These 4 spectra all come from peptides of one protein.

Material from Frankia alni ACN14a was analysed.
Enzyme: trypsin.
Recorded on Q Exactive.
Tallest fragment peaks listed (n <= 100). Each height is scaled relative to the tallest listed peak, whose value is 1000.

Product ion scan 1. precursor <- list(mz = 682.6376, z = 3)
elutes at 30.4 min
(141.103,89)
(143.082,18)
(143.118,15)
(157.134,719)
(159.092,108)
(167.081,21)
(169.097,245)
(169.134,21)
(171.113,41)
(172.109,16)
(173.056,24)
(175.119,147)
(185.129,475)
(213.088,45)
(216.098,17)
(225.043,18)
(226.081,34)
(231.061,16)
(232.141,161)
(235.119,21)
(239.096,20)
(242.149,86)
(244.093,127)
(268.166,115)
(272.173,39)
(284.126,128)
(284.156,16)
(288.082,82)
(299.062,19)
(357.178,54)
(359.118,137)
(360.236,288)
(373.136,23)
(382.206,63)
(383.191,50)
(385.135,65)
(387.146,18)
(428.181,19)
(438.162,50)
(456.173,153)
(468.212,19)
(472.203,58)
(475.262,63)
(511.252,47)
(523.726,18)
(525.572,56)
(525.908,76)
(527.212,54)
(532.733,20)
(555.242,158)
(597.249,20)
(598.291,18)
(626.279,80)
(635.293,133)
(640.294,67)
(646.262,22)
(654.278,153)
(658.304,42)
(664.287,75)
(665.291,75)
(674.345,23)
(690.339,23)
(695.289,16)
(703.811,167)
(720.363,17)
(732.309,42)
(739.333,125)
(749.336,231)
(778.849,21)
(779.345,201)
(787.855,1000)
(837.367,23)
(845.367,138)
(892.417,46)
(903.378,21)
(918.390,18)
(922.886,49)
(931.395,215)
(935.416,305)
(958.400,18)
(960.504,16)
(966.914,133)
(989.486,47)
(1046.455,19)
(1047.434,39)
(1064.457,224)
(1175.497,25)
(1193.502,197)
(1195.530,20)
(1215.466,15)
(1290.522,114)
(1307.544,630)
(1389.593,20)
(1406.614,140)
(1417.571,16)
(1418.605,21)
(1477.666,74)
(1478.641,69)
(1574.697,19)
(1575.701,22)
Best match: LAGDDPAVNEEWNC(cam)DKGR
Certainty: 99%
Peak annotations: int PA-CO = 141.103; int AV-CO = 143.118; a2 = 157.134; immonium W = 159.092; int PA = 169.097; int AV = 171.113; y3-NH3(2+) = 172.109; int GD = 173.056; y1 = 175.119; b2 = 185.129; int DP = 213.088; int NE-CO = 216.098; int NE-H2O = 226.081; int DD = 231.061; y2 = 232.141; b3 = 242.149; int NE = 244.093; int PAV = 268.166; int DPA = 284.126; int GDD = 288.082; b4 = 357.178; int AGDD = 359.118; y3 = 360.236; int NEE = 373.136; int PAVN = 382.206; int DPAV = 383.191; int GDDP = 385.135; y7(2+) = 468.212; b5 = 472.203; y4 = 475.262; int PAVNE = 511.252; y8-H2O(2+) = 523.726; y8(2+) = 532.733; y9(2+) = 597.249; y5 = 635.293; b7 = 640.294; y10(2+) = 654.278; y11(2+) = 703.811; y6-NH3 = 732.309; y12(2+) = 739.333; y6 = 749.336; y13-H2O(2+) = 778.849; y13-NH3(2+) = 779.345; y13(2+) = 787.855; y14(2+) = 845.367; y7-NH3 = 918.390; y16-NH3(2+) = 922.886; y16(2+) = 931.395; y7 = 935.416; y17-NH3(2+) = 958.400; y17(2+) = 966.914; y8-H2O = 1046.455; y8-NH3 = 1047.434; y8 = 1064.457; y9-H2O = 1175.497; y9 = 1193.502; y10-NH3 = 1290.522; y10 = 1307.544; y11-NH3 = 1389.593; y11 = 1406.614; y13 = 1574.697; y13+i = 1575.701

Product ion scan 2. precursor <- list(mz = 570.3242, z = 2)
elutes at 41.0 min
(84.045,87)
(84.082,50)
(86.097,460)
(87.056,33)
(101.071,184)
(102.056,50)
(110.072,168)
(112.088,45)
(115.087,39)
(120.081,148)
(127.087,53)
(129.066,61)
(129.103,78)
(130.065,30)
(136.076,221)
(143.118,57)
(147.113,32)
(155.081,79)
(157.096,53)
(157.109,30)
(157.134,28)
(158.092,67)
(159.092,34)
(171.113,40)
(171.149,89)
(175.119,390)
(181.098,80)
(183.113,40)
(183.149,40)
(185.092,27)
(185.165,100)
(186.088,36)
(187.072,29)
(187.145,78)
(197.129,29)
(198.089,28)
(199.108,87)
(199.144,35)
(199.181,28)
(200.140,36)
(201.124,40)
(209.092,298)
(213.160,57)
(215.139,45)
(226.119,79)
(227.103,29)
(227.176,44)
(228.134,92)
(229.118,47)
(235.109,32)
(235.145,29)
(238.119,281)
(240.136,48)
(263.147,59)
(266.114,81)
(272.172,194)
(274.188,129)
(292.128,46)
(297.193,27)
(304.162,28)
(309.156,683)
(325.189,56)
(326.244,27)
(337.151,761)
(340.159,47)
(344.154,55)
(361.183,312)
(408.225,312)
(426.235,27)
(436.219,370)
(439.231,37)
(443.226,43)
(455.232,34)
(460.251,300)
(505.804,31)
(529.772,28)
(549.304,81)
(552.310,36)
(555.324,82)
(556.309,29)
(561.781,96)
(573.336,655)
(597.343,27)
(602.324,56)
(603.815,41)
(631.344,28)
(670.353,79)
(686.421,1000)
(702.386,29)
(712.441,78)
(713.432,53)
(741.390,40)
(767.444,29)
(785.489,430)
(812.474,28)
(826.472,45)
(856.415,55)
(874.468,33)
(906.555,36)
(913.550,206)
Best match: EPGAVILVGER
Certainty: 99%
Peak annotations: immonium E-H2O = 84.045; immonium L/I = 86.097; int GA-CO = 101.071; a1 = 102.056; immonium R-NH3 = 112.088; int PG-CO = 127.087; int GA = 129.066; int VG-CO = 129.103; int AV-CO = 143.118; int PG = 155.081; int VG = 157.096; y1-H2O = 157.109; y1-NH3 = 158.092; int AV = 171.113; y1 = 175.119; int VI-CO = 185.165; int GE = 187.072; a2 = 199.108; int IL-CO = 199.181; b2-H2O = 209.092; int VI = 213.160; int PGA = 226.119; b2 = 227.103; int IL = 227.176; int GAV = 228.134; b3-H2O = 266.114; y2 = 304.162; int PGAV = 325.189; int VIL = 326.244; b4-H2O = 337.151; y3-NH3 = 344.154; y3 = 361.183; b5-H2O = 436.219; y4-NH3 = 443.226; y4 = 460.251; y10(2+) = 505.804; b6-H2O = 549.304; y5-H2O = 555.324; y5-NH3 = 556.309; y5 = 573.336; y6 = 686.421; y7 = 785.489; y9 = 913.550

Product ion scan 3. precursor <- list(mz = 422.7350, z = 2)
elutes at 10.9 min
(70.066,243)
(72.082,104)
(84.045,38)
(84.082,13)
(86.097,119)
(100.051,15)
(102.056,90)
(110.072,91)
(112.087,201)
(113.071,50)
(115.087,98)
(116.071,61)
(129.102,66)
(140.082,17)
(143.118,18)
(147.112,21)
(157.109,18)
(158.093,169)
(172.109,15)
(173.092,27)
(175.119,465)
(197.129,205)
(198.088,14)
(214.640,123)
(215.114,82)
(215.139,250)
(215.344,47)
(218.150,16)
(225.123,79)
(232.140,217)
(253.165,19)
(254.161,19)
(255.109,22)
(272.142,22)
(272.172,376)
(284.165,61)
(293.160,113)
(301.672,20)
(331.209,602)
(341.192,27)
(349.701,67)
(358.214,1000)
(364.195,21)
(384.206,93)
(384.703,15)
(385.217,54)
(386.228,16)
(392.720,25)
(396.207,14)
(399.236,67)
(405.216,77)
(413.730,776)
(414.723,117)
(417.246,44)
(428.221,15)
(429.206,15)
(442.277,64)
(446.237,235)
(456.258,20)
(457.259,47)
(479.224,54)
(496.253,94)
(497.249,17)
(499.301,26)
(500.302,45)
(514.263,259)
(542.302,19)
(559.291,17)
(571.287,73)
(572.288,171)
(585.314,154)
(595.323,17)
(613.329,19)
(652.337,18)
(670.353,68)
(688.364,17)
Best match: ELRDVGR
Certainty: 99%
Peak annotations: immonium V = 72.082; immonium E-H2O = 84.045; immonium L/I = 86.097; a1 = 102.056; immonium R-NH3 = 112.087; y1-H2O = 157.109; y1-NH3 = 158.093; y1 = 175.119; y2-NH3 = 215.114; a2 = 215.139; b2-H2O = 225.123; y2 = 232.140; y5-NH3(2+) = 293.160; y5(2+) = 301.672; y3 = 331.209; y6-NH3(2+) = 349.701; y6(2+) = 358.214; int LRD = 385.217; b3 = 399.236; prec-H2O(2+) = 413.730; y4-H2O = 428.221; y4-NH3 = 429.206; y4 = 446.237; b4-H2O = 496.253; b4 = 514.263; y5-NH3 = 585.314; b5-H2O = 595.323; b5 = 613.329; b6-H2O = 652.337; b6 = 670.353

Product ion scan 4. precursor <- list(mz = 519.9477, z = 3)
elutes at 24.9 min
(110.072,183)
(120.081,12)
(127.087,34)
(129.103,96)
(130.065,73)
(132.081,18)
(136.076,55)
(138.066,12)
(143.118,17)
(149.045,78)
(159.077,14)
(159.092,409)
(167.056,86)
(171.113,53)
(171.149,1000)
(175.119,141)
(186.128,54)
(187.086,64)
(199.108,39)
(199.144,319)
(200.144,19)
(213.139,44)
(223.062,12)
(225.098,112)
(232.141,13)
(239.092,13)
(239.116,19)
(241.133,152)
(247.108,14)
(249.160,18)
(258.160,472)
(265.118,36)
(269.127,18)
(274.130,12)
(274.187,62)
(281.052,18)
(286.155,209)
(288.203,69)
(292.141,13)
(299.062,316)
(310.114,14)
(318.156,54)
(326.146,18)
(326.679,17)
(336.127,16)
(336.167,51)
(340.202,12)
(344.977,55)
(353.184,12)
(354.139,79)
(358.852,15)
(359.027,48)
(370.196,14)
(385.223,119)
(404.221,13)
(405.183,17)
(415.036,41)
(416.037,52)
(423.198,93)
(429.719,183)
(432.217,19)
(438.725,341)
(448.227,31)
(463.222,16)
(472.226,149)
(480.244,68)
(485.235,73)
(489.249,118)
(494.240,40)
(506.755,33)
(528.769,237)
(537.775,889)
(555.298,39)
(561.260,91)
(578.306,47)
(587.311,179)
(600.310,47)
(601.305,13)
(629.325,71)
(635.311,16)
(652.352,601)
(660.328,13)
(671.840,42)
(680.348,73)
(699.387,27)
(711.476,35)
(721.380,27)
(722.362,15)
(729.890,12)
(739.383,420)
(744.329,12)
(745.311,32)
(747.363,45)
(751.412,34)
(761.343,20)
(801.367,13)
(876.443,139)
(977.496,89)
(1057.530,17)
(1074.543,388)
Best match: VVWVPTHSPGSHVR
Certainty: 99%
Peak annotations: immonium H = 110.072; immonium W = 159.092; int PT-CO = 171.113; a2 = 171.149; y1 = 175.119; int PT = 199.108; b2 = 199.144; int HS = 225.098; int TH = 239.116; int VW-CO = 258.160; y2 = 274.187; int VW = 286.155; int PTH-H2O = 318.156; int THS = 326.146; y6(2+) = 326.679; int PTH = 336.167; y7(2+) = 370.196; b3 = 385.223; int PTHS = 423.198; y8-H2O(2+) = 429.719; y8(2+) = 438.725; y9-H2O(2+) = 480.244; y9(2+) = 489.249; y10-H2O(2+) = 528.769; y10(2+) = 537.775; y5 = 555.298; y11-H2O(2+) = 578.306; y11(2+) = 587.311; y6 = 652.352; y12-NH3(2+) = 671.840; y12(2+) = 680.348; y7-H2O = 721.380; y7-NH3 = 722.362; y13(2+) = 729.890; y7 = 739.383; y8 = 876.443; y9 = 977.496; y10 = 1074.543

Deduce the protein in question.
NADH-quinone oxidoreductase (nuoG, Q0RRW2).

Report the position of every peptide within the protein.
LAGDDPAVNEEWNCDKGR (262-279), EPGAVILVGER (479-489), ELRDVGR (682-688), VVWVPTHSPGSHVR (784-797).

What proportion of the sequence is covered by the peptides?
The coverage comes to 50 of 906 residues, or 6%.